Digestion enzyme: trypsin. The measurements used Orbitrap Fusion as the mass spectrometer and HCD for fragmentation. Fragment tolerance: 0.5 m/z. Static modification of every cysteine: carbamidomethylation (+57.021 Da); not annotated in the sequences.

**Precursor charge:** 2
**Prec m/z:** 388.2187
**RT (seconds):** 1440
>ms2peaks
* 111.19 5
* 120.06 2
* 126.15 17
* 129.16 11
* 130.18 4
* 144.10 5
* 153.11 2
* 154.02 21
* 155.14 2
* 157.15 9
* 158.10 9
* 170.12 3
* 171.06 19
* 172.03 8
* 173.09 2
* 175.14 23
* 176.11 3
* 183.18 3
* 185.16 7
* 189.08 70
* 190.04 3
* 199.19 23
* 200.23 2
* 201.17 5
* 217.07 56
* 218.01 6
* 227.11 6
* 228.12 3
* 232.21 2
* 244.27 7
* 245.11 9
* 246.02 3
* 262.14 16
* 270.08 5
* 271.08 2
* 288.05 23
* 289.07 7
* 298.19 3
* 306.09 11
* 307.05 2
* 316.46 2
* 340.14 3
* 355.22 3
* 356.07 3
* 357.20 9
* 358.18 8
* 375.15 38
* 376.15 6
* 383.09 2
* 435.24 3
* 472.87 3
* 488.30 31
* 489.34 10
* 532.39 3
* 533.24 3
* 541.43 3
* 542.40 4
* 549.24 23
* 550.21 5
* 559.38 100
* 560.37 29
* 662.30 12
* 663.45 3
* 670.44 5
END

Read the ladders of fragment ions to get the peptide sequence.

The precursor appears at m/z 388.2187 with charge 2+; its neutral mass is 774.423 Da.

The y ions, taken from the C-terminus, build up from water plus a proton (19.018):
y1 175.14: +156.12 = R
y2 262.14: +87.00 = S
y3 375.15: +113.01 = L/I
y4 488.30: +113.15 = L/I
y5 559.38: +71.08 = A
Delta (MH+ - last y): 216.05 = maybe D + T, or E + S; order not shown

b series from the N-terminal end, starting value H+ (1.007):
b2 217.07: +216.06 = maybe D + T, or E + S; order not shown
b3 288.05: +70.98 = A

The steps fix [216.06 Da]ALLSR, where a mass stands for residues that they leave open. Mass does not tell L from I, so L stands for either.

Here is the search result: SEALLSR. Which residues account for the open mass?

- SE: calculated 216.075, observed 216.06
The whole peptide comes to 774.424 Da, against 774.423 measured.

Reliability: 99%
Marked peaks:
y(1): 175.14
y(2): 262.14
y(3): 375.15
y(4): 488.30
y(5): 559.38
b(2): 217.07
b(3): 288.05
y(1)-H2O: 157.15
y(3)-H2O: 357.20
y(5)-H2O: 541.43
y(6)-H2O: 670.44
b(2)-H2O: 199.19
b(3)-H2O: 270.08
b(4)-H2O: 383.09
a(2): 189.08
y(2)-NH3 or y(4)²⁺: 245.11
y(3) M+1: 376.15
y(4) M+1: 489.34
y(5) M+1: 560.37